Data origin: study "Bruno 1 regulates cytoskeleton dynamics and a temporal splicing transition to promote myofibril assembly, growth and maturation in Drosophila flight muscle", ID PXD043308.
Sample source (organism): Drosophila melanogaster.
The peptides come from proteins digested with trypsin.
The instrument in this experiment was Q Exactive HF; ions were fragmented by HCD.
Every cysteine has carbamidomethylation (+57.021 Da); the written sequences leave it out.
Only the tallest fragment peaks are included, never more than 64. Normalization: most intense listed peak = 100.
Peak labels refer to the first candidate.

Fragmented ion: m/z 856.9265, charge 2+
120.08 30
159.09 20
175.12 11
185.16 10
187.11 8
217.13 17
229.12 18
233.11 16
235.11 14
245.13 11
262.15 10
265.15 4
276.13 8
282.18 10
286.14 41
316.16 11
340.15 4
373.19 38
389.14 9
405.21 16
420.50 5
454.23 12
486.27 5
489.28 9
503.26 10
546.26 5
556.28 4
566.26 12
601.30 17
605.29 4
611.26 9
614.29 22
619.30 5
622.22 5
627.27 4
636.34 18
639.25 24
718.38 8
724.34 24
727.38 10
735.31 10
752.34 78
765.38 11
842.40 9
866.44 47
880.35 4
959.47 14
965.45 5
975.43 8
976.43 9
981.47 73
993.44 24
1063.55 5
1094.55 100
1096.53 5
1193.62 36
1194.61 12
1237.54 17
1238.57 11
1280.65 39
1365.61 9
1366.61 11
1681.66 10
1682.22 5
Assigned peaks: 175.12 y(1); 489.28 y(4); 636.34 y(5); 765.38 y(6); 866.44 y(7); 981.47 y(8); 1094.55 y(9); 1193.62 y(10); 1280.65 y(11); 286.14 b(3); 619.30 b(6); 601.30 b(6)-H2O; 187.11 int SV; 229.12 int ID; 235.11 int FS; 120.08 F immonium
Best hit: LGDFSVIDTEFSNIR, high
Mods: none
Share of listed intensity explained: 45%
Backbone bonds with an ion: 10 of 14
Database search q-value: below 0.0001